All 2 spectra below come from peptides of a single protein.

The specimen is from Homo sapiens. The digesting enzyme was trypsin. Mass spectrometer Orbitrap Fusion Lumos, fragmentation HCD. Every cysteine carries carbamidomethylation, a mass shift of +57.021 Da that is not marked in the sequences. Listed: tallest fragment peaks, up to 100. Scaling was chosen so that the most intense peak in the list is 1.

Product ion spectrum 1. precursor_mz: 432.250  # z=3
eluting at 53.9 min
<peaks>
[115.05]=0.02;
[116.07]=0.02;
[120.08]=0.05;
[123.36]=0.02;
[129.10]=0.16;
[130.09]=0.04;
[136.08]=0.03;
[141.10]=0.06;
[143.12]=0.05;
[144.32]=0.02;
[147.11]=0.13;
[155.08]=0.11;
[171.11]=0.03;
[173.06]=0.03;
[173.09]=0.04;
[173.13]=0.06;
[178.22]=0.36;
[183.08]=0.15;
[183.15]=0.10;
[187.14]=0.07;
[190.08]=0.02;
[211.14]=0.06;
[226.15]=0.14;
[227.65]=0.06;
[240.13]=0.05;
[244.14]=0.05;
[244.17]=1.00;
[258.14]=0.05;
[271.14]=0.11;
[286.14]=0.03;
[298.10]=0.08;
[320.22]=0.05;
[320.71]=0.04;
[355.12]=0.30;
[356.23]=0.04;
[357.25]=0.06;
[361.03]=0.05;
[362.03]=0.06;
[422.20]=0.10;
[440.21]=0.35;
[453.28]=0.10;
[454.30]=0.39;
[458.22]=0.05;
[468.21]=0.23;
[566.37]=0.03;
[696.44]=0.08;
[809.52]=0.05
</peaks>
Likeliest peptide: EADGILK[GG]PLPK (very high, 99%)
Marked peaks: 147.11 y_1; 244.17 y_2; 357.25 y_3; 454.30 y_4; 227.65 y_4^2; 696.44 y_5; 809.52 y_6; 129.10 y_1-H2O; 130.09 y_1-NH3; 226.15 y_2-H2O; 183.08 b_2-H2O; 298.10 b_3-H2O; 355.12 b_4-H2O; 468.21 b_5-H2O; 173.09 a_2; 143.12 internal GI-CO; 171.11 internal GI; 173.06 internal DG; 183.15 internal PL-CO; 211.14 internal PL; 286.14 internal DGI; 356.23 internal LK[GG]; 453.28 internal LK[GG]P; 566.37 internal ILK[GG]P

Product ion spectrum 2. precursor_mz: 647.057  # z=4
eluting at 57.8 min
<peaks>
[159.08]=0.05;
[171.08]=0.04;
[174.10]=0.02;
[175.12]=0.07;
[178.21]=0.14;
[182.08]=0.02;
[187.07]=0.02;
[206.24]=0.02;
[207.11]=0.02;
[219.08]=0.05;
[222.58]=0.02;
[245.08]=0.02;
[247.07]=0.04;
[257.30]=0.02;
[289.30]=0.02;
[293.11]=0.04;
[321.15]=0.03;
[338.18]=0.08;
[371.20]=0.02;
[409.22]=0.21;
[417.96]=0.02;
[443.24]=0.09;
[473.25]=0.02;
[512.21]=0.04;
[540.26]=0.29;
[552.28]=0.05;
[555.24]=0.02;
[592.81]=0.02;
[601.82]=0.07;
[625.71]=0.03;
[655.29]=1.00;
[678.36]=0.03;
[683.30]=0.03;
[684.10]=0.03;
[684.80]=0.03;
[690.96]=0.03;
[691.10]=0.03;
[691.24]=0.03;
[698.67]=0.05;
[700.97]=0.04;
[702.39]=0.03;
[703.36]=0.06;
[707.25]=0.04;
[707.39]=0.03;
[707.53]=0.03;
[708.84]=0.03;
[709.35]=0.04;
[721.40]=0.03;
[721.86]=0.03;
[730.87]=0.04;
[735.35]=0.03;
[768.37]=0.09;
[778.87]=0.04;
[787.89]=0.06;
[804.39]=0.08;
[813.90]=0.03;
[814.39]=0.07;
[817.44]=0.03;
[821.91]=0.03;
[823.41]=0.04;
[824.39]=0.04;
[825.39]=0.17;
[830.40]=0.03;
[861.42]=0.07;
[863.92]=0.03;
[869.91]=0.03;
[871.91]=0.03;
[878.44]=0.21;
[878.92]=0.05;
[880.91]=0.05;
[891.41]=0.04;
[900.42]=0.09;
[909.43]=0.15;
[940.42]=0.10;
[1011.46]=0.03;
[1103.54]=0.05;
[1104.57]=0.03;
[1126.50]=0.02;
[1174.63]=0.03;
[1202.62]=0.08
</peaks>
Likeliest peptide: GTGARPYTGK[GG]VGAEDADGIDMAYR (very high, 99%)
Marked peaks: 175.12 y_1; 338.18 y_2; 409.22 y_3; 540.26 y_4; 655.29 y_5; 768.37 y_6; 825.39 y_7; 940.42 y_8; 1011.46 y_9; 1126.50 y_10; 891.41 y_16^2; 159.08 b_2; 443.24 b_5; 703.36 b_7; 804.39 b_8; 861.42 b_9; 1103.54 b_10; 552.28 b_10^2; 1202.62 b_11; 601.82 b_11^2; 787.89 b_15^2; 823.41 b_16^2; 880.91 b_17^2; 909.43 b_18^2; 321.15 y_2-NH3; 555.24 y_10-NH3^2; 683.30 y_13-H2O^2; 592.81 b_11-H2O^2; 721.86 b_14-NH3^2; 778.87 b_15-H2O^2; 814.39 b_16-H2O^2; 871.91 b_17-H2O^2; 900.42 b_18-H2O^2; 1174.63 a_11; 187.07 internal DA; 219.08 internal DM-CO; 245.08 internal ED; 247.07 internal DM

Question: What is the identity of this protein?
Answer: Alanine--tRNA ligase, cytoplasmic (AARS1, P49588).

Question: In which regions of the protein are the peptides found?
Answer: EADGILKPLPK (225-235), GTGARPYTGKVGAEDADGIDMAYR (273-296).

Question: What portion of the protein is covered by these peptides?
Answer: 35 of the 968 residues, or 4%.